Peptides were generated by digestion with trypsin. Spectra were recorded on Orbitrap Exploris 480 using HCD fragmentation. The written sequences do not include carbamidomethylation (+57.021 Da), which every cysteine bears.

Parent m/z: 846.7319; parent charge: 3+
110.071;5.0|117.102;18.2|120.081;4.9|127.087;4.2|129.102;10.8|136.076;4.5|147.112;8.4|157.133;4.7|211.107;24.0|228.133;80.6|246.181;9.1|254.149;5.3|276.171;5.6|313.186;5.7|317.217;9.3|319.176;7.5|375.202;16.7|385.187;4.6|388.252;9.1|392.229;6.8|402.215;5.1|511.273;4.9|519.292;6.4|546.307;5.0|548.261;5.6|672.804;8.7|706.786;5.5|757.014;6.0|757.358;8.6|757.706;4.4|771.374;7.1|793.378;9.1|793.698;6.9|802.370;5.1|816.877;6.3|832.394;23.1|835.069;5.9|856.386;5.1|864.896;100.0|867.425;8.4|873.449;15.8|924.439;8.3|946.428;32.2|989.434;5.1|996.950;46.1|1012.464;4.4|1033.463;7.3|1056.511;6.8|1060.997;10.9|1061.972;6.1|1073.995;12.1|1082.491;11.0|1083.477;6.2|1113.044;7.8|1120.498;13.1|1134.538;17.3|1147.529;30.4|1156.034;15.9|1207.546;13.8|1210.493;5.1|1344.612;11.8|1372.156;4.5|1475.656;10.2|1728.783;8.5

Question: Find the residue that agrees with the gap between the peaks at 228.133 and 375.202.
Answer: The two peaks differ by 147.069; this matches phenylalanine (F), residue mass 147.068.

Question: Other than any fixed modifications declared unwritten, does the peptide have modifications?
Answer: Yes. Modification list: carbamylation on K4.

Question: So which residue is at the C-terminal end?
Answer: The residue is lysine (K).

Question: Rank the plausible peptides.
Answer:
- VQFK[Carbamyl]TYPGVMHSSCPQEMAAVK (confidence 90%)

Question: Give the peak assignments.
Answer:
| m/z | ion |
|---|---|
| 864.896 | y16(2+) |
| 228.133 | b2 |
| 996.950 | y18(2+) |
| 946.428 | y17(2+) |
| 1147.529 | y20-NH3(2+) |
| 211.107 | b2-NH3 |
| 375.202 | b3 |
| 1156.034 | y20(2+) |
| 873.449 | y8 |
| 1207.546 | y11 |
| 1120.498 | y10 |
| 1073.995 | y19-NH3(2+) |
| 1344.612 | y12 |
| 1082.491 | y19(2+) |
| 129.102 | y1-H2O |
| 1475.656 | y13 |
| 317.217 | y3 |
| 246.181 | y2 |
| 793.378 | b6-NH3 |
| 388.252 | y4 |
| 672.804 | y12(2+) |
| 1728.783 | y16 |
| 147.112 | y1 |
| 319.176 | int. FK[Carbamyl] |
| 519.292 | y5 |
| 254.149 | int. PGV |
| 856.386 | y16-NH3(2+) |
| 546.307 | b4 |
| 110.071 | imm. H |
| 120.081 | imm. F |
| 385.187 | int. PGVM |
| 136.076 | imm. Y |

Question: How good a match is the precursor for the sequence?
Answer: The error is -5.0 ppm, given a calculated m/z of 846.7361.